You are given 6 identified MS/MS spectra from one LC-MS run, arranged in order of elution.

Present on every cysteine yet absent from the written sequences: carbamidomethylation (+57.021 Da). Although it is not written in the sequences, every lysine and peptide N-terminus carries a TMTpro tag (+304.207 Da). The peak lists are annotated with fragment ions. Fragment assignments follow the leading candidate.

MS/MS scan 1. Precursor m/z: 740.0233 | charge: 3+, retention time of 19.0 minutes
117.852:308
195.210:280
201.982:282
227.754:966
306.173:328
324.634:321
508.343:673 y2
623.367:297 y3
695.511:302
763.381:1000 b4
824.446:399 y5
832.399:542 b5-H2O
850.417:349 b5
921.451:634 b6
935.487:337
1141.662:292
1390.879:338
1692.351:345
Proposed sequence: VDEDSAEDTQSNDGK, probability 90%
Precursor error: -2.2 ppm
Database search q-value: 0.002
Observed mass: 2217.048 Da
Order not shown by the fragments: V1-D4, E7-Q10, S11-N12, G14-K15

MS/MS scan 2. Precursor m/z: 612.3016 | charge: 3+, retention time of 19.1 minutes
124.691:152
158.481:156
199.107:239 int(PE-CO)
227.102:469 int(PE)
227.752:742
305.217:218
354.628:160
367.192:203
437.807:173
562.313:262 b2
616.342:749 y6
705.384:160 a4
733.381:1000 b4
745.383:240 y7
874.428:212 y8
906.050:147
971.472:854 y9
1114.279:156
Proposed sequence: QENGMPEEPATTAR, probability 90%
Precursor error: -1.2 ppm
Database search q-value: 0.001
Observed mass: 1833.883 Da
Order not shown by the fragments: Q1-E2, N3-G4, P9-R14

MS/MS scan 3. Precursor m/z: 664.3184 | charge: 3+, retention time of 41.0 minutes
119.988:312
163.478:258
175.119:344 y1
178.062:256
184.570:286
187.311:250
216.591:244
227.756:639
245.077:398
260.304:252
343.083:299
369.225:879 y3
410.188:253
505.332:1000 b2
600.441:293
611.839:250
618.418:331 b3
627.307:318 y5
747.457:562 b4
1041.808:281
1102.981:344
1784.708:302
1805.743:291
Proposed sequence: SILEEDEEDEEPPR, probability 90%
Precursor error: -0.3 ppm
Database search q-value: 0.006
Observed mass: 1989.933 Da
Order not shown by the fragments: S1-I2, E5-D9

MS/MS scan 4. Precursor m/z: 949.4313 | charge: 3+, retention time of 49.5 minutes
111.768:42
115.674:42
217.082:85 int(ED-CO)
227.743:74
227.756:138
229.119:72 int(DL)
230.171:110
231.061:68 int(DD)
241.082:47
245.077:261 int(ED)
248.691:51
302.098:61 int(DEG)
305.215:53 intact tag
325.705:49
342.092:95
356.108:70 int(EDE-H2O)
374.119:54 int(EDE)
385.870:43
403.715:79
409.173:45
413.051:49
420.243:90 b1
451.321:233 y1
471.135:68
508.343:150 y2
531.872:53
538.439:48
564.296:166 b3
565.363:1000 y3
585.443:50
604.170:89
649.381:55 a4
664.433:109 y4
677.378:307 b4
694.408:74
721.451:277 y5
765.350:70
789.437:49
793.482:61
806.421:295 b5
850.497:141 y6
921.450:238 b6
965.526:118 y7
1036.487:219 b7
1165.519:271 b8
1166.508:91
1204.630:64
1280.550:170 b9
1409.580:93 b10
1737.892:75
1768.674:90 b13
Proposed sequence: DGSLEDDEDEEDDLDEGVGGK, probability 99%
Precursor error: -1.3 ppm
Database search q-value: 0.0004
Observed mass: 2845.272 Da
Order not shown by the fragments: G2-S3, E11-D13

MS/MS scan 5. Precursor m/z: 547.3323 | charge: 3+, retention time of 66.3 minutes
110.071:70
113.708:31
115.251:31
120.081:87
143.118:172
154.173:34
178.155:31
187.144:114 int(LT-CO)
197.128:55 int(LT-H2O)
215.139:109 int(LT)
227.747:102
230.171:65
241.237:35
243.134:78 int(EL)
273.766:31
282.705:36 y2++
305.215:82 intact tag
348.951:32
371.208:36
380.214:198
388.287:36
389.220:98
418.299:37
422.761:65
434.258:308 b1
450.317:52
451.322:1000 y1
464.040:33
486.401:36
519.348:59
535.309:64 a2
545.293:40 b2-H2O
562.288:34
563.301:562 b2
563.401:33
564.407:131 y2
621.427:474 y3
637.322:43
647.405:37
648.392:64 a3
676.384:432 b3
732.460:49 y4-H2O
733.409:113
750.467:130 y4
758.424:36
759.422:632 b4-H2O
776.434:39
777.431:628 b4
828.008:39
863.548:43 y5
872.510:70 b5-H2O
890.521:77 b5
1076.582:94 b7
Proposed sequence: EELTLEGIK, probability 99%
Precursor error: +3.7 ppm
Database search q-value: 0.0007
Observed mass: 1638.975 Da
Order not shown by the fragments: none

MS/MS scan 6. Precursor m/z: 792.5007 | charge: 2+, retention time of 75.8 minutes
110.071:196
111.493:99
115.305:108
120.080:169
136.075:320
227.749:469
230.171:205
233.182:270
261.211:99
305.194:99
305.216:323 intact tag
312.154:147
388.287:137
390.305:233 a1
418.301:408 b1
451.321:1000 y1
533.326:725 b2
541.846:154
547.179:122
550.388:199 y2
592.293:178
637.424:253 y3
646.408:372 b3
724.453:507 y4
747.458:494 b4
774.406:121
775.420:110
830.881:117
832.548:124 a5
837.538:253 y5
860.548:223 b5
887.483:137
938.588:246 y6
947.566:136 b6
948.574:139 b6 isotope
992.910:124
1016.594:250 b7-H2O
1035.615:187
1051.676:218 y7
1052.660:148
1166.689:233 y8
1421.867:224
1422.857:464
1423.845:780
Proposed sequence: IDITLSSVK, probability 99%
Precursor error: +4.9 ppm
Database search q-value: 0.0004
Observed mass: 1582.987 Da
Order not shown by the fragments: none

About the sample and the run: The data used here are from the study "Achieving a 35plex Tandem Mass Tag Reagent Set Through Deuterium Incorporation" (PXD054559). This one is from Homo sapiens. The enzyme used for digestion was trypsin. Ion dissociation was performed by HCD.